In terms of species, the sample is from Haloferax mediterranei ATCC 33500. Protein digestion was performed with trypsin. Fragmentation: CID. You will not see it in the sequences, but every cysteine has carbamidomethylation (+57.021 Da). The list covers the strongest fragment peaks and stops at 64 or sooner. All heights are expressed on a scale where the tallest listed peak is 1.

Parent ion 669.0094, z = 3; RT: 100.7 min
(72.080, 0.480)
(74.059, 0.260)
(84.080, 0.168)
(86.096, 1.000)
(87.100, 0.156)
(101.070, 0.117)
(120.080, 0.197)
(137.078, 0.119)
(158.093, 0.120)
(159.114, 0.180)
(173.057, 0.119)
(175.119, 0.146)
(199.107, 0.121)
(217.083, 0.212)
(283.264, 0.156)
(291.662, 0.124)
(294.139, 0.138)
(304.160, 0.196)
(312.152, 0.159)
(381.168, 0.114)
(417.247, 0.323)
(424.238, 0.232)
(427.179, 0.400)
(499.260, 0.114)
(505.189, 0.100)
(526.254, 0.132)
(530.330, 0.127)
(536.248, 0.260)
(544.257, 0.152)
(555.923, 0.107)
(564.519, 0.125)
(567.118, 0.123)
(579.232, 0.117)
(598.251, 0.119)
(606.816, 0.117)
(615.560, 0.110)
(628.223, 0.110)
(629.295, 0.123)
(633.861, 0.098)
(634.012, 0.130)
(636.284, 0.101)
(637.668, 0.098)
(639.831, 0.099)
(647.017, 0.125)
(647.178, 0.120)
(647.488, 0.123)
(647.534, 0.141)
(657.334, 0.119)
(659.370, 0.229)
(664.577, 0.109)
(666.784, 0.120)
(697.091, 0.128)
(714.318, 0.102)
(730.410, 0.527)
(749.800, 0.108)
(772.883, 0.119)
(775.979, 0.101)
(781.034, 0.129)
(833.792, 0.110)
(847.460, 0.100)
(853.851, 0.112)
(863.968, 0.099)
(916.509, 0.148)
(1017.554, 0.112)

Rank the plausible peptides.
#1 ESLDVVDETTSVAELLER	0.99

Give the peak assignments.
imm V 72.080, imm T 74.059, imm L/I 86.096, imm L/I isotope 87.100, y1-NH3 158.093, y1 175.119, b2 217.083, y2 304.160, b3-H2O 312.152, y3 417.247, b4-H2O 427.179, b5-H2O 526.254, y4 530.330, b5 544.257, y5 659.370, y6 730.410, y8 916.509, y9 1017.554

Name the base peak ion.
m/z 86.096, ion imm L/I, the immonium ion of leucine or isoleucine.

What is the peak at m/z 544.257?
At m/z 544.257: b5, corresponding to the first 5 residues (ESLDV), charge 1+.